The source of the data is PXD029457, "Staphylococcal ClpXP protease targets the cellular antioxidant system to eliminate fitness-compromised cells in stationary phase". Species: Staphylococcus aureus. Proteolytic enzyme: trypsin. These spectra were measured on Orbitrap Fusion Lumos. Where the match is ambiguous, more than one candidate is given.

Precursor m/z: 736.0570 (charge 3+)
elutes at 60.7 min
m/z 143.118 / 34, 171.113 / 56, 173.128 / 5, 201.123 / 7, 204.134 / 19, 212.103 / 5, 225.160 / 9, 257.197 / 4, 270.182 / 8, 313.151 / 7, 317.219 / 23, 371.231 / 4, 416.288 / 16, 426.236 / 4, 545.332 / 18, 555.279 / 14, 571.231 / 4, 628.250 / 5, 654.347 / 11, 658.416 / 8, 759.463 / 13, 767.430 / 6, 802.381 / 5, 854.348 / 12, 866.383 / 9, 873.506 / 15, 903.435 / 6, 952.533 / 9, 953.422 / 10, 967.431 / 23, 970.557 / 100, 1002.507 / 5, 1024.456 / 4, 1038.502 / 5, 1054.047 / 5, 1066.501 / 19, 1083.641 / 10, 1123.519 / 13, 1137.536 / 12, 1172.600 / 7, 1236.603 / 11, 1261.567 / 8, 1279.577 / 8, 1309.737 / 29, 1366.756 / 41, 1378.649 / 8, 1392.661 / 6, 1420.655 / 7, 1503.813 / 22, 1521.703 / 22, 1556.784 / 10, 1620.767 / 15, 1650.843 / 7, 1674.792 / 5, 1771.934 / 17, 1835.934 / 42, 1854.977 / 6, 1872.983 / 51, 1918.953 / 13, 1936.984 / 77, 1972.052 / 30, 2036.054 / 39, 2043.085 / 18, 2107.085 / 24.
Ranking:
  VAVTGQM[Oxidation]HGPELPNTIEVLGK	very strong
PTMs: oxidation on M7
Formula: C96H160N26O31S
Theoretical neutral mass: 2205.1464 Da
Share of listed intensity explained: 77%
Backbone bonds with an ion: 17 of 20
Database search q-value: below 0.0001
Source protein: Glutamate--tRNA ligase (gltX, P67021)
Protein's organism: Staphylococcus aureus
Peak labels:
y9: 970.557
y18: 1936.984
b2: 171.113
y18-CH4SO: 1872.983
y17: 1835.934
y13: 1366.756
y19: 2036.054
a2: 143.118
y19-CH4SO: 1972.052
y12: 1309.737
y20: 2107.085
y3: 317.219
y14: 1503.813
y2: 204.134
y5: 545.332
y20-CH4SO: 2043.085
y17-CH4SO: 1771.934
y4: 416.288
y8: 873.506
int(PNTIE): 555.279
y7: 759.463
b11: 1123.519
y18-H2O: 1918.953
b12: 1236.603
int(PNTIEV): 654.347
y10: 1083.641
y6: 658.416
b3: 270.182
y15: 1650.843
b12-CH4SO: 1172.600
int(PNT): 313.151
int(VT): 201.123
int(PN): 212.103
y20 2+: 1054.047
int(VT-CO): 173.128
b4: 371.231
int(LPNT): 426.236